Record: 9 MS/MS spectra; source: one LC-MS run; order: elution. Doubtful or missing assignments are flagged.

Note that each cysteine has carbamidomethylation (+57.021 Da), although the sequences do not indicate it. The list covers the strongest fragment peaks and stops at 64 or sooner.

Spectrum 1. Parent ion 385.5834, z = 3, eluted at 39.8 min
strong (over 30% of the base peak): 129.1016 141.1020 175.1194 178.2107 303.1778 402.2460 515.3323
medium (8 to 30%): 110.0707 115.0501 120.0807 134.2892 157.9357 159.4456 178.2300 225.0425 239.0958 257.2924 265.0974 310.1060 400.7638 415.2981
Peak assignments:
| m/z | ion |
|---|---|
| 175.1194 | y(1) |
| 303.1778 | y(2) |
| 402.2460 | y(3) |
| 515.3323 | y(4) |
| 141.1020 | b(3)-H2O²⁺ |
Sequence: KLGVK[+114.0429]LVQR, 95%
Precursor error: -1.0 ppm
Cleavages seen: 4 of 8
Residues the ladder does not order: K1-K5

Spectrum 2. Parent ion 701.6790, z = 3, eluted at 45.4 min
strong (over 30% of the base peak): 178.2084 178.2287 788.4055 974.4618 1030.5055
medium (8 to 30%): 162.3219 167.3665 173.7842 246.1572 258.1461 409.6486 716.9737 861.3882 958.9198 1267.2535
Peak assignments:
| m/z | ion |
|---|---|
| 246.1572 | y(2) |
| 788.4055 | y(7) |
| 1030.5055 | y(9) |
| 974.4618 | b(7) |
Sequence: YK[+114.0429]ENPDIVNQSQQAQAR, 90%
Precursor error: +0.5 ppm
Cleavages seen: 4 of 16
Residues the ladder does not order: Y1-I7, N9-Q10, S11-Q15, A16-R17

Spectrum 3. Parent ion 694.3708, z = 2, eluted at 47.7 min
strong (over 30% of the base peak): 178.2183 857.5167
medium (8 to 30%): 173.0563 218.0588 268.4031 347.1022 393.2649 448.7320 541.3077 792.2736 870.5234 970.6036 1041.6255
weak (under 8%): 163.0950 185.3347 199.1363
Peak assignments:
| m/z | ion |
|---|---|
| 857.5167 | y(7) |
| 970.6036 | y(8) |
| 218.0588 | b(2) |
| 347.1022 | b(3) |
| 541.3077 | int. GLK[+114.0429]Q |
Sequence: CGEALGLK[+114.0429]QAVK, 70% / CGEALGLKQAVK[+114.0429], 20%

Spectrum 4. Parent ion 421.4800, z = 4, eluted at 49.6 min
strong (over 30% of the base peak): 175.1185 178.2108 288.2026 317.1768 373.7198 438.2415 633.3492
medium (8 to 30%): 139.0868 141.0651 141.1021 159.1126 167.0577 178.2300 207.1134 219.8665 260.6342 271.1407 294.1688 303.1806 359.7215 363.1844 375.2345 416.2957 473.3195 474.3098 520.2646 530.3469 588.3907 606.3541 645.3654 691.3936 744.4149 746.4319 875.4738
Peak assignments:
| m/z | ion |
|---|---|
| 175.1185 | y(1) |
| 288.2026 | y(2) |
| 530.3469 | y(3) |
| 645.3654 | y(4) |
| 294.1688 | b(2) |
| 520.2646 | b(4) |
| 260.6342 | b(4)²⁺ |
| 633.3492 | b(5) |
| 317.1768 | b(5)²⁺ |
| 746.4319 | b(6) |
| 373.7198 | b(6)²⁺ |
| 875.4738 | b(7) |
| 438.2415 | b(7)²⁺ |
Sequence: HRPELIEYDK[+114.0429]LR, 99%
Precursor error: +0.5 ppm
Cleavages seen: 9 of 11
Residues the ladder does not order: H1-R2, P3-E4

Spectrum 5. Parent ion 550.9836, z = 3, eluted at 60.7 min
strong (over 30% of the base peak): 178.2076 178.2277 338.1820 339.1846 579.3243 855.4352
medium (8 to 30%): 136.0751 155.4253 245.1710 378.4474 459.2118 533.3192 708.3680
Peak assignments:
| m/z | ion |
|---|---|
| 338.1820 | y(2) |
| 579.3243 | y(5) |
| 708.3680 | y(6) |
| 855.4352 | y(7) |
| 136.0751 | immonium Y |
Sequence: KGLAAIK[+114.0429]FEGAIYR, 45% / K[+114.0429]GLAAIKFEGAIYR, 40%

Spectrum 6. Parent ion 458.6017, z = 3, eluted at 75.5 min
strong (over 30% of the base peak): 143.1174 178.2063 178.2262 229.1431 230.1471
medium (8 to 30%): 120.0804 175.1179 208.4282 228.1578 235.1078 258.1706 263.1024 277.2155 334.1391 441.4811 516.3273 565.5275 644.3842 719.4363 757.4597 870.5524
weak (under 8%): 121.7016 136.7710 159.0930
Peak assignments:
| m/z | ion |
|---|---|
| 175.1179 | y(1) |
| 516.3273 | y(3) |
| 644.3842 | y(4) |
| 757.4597 | y(5) |
| 870.5524 | y(6) |
| 143.1174 | a(2) |
| 334.1391 | int. DFA |
| 120.0804 | immonium F |
Sequence: GLDFALLQK[+114.0429]VR, 99%
Precursor error: +0.4 ppm
Cleavages seen: 5 of 10
Residues the ladder does not order: G1-A5, K9-V10

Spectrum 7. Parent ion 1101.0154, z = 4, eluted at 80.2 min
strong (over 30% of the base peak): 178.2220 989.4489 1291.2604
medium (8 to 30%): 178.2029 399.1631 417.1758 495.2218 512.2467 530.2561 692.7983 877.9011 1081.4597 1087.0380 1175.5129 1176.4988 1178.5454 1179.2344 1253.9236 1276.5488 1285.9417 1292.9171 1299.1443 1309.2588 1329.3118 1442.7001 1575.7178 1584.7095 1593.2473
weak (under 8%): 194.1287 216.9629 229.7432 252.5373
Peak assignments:
| m/z | ion |
|---|---|
| 989.4489 | y(8) |
| 495.2218 | y(8)²⁺ |
| 1175.5129 | y(10) |
| 1276.5488 | y(11) |
| 1575.7178 | y(13) |
| 1291.2604 | y(34)³⁺ |
| 417.1758 | b(5) |
| 530.2561 | b(6) |
| 399.1631 | b(5)-H2O |
| 512.2467 | b(6)-H2O |
Sequence: SGNSALPQDPLHPGCPENLEGILTNDVGK[+114.0429]TGEPQSDQQMR, 60%

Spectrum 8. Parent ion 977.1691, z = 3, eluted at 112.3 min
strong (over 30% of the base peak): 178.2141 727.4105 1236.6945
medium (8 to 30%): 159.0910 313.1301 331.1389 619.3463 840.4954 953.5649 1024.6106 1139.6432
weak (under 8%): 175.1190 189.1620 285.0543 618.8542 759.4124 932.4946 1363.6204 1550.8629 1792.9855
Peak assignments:
| m/z | ion |
|---|---|
| 175.1190 | y(1) |
| 727.4105 | y(6) |
| 840.4954 | y(7) |
| 953.5649 | y(8) |
| 1024.6106 | y(9) |
| 1139.6432 | y(10) |
| 1236.6945 | y(11) |
| 618.8542 | y(11)²⁺ |
| 1550.8629 | y(14) |
| 1792.9855 | y(15) |
| 331.1389 | b(3) |
| 313.1301 | b(3)-H2O |
| 159.0910 | immonium W |
Sequence: GSWACSIFDLK[+114.0429]NSLPDALLPNLLDR, 90%
Precursor error: +1.7 ppm
Cleavages seen: 10 of 24
Residues the ladder does not order: G1-W3, A4-L10, N12-L14, P20-D24

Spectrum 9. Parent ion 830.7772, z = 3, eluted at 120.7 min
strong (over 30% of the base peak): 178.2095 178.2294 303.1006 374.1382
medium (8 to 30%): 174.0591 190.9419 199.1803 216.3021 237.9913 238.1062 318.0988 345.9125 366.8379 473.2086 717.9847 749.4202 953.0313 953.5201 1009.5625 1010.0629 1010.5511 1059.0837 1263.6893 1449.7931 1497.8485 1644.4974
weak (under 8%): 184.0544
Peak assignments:
| m/z | ion |
|---|---|
| 1263.6893 | y(9) |
| 1449.7931 | y(11) |
| 953.0313 | y(15)²⁺ |
| 1009.5625 | y(16)²⁺ |
| 1059.0837 | y(17)²⁺ |
| 174.0591 | b(1) |
| 303.1006 | b(2) |
| 374.1382 | b(3) |
| 473.2086 | b(4) |
| 1010.0629 | y(16)²⁺ isotope |
Sequence: [+42.0106]-MEAVLNELVSVEDLLKFEK[+114.0429]K, 55% / [+42.0106]-MEAVLNELVSVEDLLK[+114.0429]FEKK, 30%

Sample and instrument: Sample origin: Homo sapiens. The proteins were cleaved with trypsin. The mass spectrometer used was Orbitrap Fusion Lumos, with HCD as the fragmentation method.